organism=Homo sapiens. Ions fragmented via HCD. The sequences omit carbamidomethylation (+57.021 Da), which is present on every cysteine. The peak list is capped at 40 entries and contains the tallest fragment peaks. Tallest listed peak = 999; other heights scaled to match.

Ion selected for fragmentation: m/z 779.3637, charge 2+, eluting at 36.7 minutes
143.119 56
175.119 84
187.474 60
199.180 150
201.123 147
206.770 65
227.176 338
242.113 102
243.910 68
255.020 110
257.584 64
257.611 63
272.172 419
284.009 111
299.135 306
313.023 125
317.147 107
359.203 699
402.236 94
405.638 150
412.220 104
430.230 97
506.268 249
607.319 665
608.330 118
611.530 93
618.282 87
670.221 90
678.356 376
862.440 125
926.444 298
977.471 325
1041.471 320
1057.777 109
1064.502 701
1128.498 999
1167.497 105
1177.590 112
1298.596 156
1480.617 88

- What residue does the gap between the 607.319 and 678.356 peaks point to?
  gap=71.037; residue=alanine (A); residue mass=71.037

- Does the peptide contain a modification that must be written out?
  Yes, the peptide has oxidation on M8.

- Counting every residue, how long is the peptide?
  Its length is 15 residues.

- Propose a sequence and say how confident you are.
  ASTGLSDM(+15.99)TATFSPR (99%)

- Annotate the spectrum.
  175.119 is y1; 201.123 is int LS; 242.113 is b3-H2O; 272.172 is y2; 299.135 is b4-H2O; 317.147 is b4; 359.203 is y3; 402.236 is a5; 412.220 is b5-H2O; 430.230 is b5; 506.268 is y4; 607.319 is y5; 678.356 is y6; 862.440 is y8-CH4SO; 926.444 is y8; 977.471 is y9-CH4SO; 1041.471 is y9; 1064.502 is y10-CH4SO; 1128.498 is y10; 1177.590 is y11-CH4SO; 1298.596 is y12

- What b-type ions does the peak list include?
  b4 and b5.

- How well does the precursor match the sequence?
  The deviation from the calculated m/z of 779.3643 is -0.8 ppm.